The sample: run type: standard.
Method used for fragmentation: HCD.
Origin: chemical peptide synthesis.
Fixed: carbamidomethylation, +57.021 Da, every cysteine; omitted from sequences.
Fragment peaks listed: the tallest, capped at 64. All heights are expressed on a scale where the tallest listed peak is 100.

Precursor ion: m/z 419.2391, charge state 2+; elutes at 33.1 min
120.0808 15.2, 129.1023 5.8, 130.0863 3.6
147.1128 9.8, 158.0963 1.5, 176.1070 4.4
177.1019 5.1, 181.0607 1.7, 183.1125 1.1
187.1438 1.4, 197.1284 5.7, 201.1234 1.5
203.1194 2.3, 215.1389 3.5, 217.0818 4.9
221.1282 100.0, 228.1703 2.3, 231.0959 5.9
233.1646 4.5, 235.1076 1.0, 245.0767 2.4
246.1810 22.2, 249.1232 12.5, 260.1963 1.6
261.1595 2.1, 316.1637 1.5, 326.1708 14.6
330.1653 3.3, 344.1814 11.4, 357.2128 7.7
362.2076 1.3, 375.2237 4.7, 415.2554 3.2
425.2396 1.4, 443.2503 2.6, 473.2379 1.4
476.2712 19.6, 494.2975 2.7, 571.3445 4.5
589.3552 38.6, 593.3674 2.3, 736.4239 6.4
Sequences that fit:
* TFLTEVK | 99%
Theoretical neutral mass: 836.4644 Da
Precursor neutral mass: 836.464 Da
Matched peaks: 221.13 a2, 589.36 y5, 246.18 y2, 476.27 y4, 120.08 Imm-F, 326.17 internal LTE-H2O, 249.12 b2, 344.18 internal LTE, 147.11 y1, 357.21 y3-H2O, 736.42 y6, 231.10 internal TE, 129.10 y1-H2O, 197.13 internal LT-H2O, 375.22 y3, 571.34 y5-H2O, 233.16 internal FL-CO, 130.09 y1-NH3, 215.14 internal LT, 330.17 internal TEV, 443.25 internal LTEV, 228.17 y2-H2O, 261.16 internal FL, 187.14 internal LT-CO, 362.21 b3